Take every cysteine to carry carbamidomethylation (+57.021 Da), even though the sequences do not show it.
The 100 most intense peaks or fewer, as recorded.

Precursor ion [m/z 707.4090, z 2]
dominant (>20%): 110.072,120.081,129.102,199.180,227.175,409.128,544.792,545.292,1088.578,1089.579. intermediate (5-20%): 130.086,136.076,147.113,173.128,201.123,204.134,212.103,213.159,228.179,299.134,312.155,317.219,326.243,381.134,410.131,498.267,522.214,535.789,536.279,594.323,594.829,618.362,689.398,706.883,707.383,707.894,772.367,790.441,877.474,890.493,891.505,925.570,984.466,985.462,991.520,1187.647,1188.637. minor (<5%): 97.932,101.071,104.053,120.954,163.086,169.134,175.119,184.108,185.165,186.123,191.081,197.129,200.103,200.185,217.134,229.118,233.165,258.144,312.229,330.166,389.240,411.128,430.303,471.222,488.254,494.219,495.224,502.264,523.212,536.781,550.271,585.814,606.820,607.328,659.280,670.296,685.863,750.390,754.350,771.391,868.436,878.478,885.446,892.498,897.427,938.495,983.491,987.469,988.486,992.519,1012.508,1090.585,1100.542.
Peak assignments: 147.113 [y1 +K], 204.134 [y2 +G], 317.219 [y3 +I], 430.303 [y4 +I], 618.362 [y6 +GM], 689.398 [y7 +A], 790.441 [y8 +T], 877.474 [y9 +S], 991.520 [y10 +N], 1088.578 [y11 +P], 544.792 [y11++], 1187.647 [y12 +V], 594.323 [y12++], 227.175 [b2 +II], 326.243 [b3 +V], 129.102 [y1-H2O], 130.086 [y1-NH3], 186.123 [y2-H2O], 535.789 [y11-H2O++], 536.279 [y11-NH3++], 585.814 [y12-NH3++], 199.180 [a2], 169.134 [int(VP-CO)], 184.108 [int(PN-CO)], 185.165 [int(IV-CO)], 197.129 [int(VP)], 212.103 [int(PN)], 213.159 [int(IV)], 299.134 [int(PNS)], 471.222 [int(PNSTA)], 104.053 [Imm-M], 200.185 [a2 iso1], 228.179 [b2 iso1], 536.781 [y11-NH3++ iso1], 545.292 [y11++ iso1], 594.829 [y12++ iso1], 878.478 [y9 iso1], 992.519 [y10 iso1], 1089.579 [y11 iso1], 1090.585 [y11 iso2]
Best candidate: IIVPNSTAGMIIGK, probability 99%
Molecular formula: C63H112N16O18S
Precursor mass error: -1.9 ppm
Bond coverage: 11 of 13
Source protein: K Homology domain-containing protein (NEMVEDRAFT_v1g190891, A7SKT2)
Residues: 141-154
Organism: Nematostella vectensis
Measured neutral mass: 1412.803 Da

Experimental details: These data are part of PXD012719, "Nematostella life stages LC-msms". Biological source: Nematostella vectensis. The digest was prepared with trypsin. Instrument: Q Exactive, HCD.